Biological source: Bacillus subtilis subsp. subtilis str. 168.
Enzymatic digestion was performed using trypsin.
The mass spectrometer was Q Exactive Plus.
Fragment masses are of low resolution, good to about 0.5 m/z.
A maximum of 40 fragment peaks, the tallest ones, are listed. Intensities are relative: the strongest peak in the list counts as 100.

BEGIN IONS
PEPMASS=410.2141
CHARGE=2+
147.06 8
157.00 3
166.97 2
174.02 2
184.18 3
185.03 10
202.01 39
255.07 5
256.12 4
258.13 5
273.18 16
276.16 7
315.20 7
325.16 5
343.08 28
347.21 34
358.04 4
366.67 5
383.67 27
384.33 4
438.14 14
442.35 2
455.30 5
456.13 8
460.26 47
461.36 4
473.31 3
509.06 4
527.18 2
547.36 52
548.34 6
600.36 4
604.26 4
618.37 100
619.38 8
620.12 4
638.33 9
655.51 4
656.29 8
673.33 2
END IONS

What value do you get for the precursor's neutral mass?
A neutral mass of 818.414 Da follows from (m/z − 1.00728) × 2.

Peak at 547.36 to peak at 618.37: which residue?
Subtraction gives 71.01, which matches the residue mass of alanine (A) (71.04).

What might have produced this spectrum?
1) SNASIAEK (99%)

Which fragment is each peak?
147.06 -> y1; 174.02 -> a2; 184.18 -> b2-H2O; 185.03 -> b2-NH3; 202.01 -> b2; 255.07 -> b3-H2O; 258.13 -> y2-H2O; 273.18 -> b3; 276.16 -> y2; 343.08 -> b4-NH3; 347.21 -> y3; 366.67 -> y7++; 442.35 -> y4-H2O; 455.30 -> b5-H2O; 456.13 -> b5-NH3; 460.26 -> y4; 461.36 -> y4 isotope; 473.31 -> b5; 527.18 -> b6-NH3; 547.36 -> y5; 548.34 -> y5 isotope; 600.36 -> y6-H2O; 618.37 -> y6; 619.38 -> y6 isotope; 656.29 -> b7-NH3; 673.33 -> b7